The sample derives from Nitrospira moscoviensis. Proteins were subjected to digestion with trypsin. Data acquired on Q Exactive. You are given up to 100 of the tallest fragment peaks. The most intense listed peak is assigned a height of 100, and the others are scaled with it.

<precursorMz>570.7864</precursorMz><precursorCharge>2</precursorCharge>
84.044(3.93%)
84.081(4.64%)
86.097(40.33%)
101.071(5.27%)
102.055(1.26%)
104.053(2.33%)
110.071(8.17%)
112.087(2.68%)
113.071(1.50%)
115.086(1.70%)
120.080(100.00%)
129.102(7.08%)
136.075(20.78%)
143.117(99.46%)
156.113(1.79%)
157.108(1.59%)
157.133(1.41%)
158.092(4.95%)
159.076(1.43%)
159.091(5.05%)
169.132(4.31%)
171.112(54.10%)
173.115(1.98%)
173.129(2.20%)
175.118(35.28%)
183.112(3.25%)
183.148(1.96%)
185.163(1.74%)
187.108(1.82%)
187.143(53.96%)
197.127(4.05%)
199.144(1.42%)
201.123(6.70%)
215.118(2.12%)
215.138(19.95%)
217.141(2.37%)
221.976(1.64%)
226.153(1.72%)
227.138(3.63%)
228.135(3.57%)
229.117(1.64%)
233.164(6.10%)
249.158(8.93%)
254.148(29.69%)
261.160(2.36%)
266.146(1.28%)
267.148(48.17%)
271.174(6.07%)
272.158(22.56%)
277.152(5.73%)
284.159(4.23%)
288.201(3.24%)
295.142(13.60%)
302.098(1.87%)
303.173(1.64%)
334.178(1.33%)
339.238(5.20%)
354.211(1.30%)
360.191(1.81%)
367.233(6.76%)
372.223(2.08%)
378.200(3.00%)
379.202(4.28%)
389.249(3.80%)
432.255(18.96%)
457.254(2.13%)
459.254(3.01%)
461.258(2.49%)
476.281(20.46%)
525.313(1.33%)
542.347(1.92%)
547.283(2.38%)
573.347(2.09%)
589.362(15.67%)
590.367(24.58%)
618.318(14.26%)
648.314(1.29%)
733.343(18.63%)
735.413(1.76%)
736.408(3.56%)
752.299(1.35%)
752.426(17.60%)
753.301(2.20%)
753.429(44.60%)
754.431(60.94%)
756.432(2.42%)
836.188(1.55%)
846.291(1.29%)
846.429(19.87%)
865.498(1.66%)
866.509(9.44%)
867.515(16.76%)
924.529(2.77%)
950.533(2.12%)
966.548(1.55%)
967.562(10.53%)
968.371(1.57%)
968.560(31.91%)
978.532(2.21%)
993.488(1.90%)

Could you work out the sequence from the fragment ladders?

The precursor appears at m/z 570.7864 with charge 2+; its neutral mass is 1139.558 Da.

Series: y; read from: C-terminus; start: water plus a proton (19.018):
y1 175.118: +156.100 = R
y? 432.255: +257.137 = a gap, perhaps E + K, or R + T
y? 547.283: +115.028 = D
y? 618.318: +71.035 = A
y? 733.343: +115.025 = D
y? 846.429: +113.086 = L/I
y? 993.488: +147.059 = F
Mass difference, last y ion to MH+: 147.08 = F

Putting the steps together: FFLDAD[gap 257.137]R. This is not a full sequence. Leu and Ile weigh the same, so both are written L.

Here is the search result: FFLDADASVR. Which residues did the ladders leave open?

The gap of 257.137 is ASV, calculated 257.138.
The peptide's calculated mass is 1139.561 Da.

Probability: 99%
Peak identities:
175.118 → y1
432.255 → y4
547.283 → y5
618.318 → y6
733.343 → y7
846.429 → y8
993.488 → y9
295.142 → b2
157.108 → y1-H2O
158.092 → y1-NH3
267.148 → a2
302.098 → int DAD
86.097 → imm. L/I
112.087 → imm. R-NH3
120.080 → imm. F